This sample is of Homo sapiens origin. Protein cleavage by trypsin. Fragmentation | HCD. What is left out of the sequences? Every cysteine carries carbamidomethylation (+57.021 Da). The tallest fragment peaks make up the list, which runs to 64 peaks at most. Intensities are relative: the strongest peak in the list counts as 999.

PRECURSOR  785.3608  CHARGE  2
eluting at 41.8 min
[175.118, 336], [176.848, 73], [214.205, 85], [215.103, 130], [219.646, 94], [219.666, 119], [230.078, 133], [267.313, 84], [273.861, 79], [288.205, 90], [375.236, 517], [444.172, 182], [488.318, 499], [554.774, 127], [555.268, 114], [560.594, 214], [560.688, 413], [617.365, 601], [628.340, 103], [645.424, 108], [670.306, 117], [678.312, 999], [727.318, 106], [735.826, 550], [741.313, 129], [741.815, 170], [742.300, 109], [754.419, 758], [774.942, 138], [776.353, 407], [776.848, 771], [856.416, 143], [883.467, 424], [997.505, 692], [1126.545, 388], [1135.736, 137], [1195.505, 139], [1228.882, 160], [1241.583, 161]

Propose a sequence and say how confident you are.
{"VDNDENEHQ[Deamidated]LSLR": "99%"}

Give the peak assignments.
mz,ion
175.118,y_1
288.205,y_2
375.236,y_3
488.318,y_4
617.365,y_5
754.419,y_6
883.467,y_7
997.505,y_8
1126.545,y_9
1241.583,y_10
678.312,y_11^2
735.826,y_12^2
215.103,b_2
444.172,b_4
1195.505,b_10
554.774,y_9-H2O^2
555.268,y_9-NH3^2
727.318,y_12-NH3^2
776.353,precursor-H2O^2
776.848,precursor-NH3^2
230.078,DN internal

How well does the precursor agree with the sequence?
The calculated m/z is 785.3606, so the error is +0.2 ppm.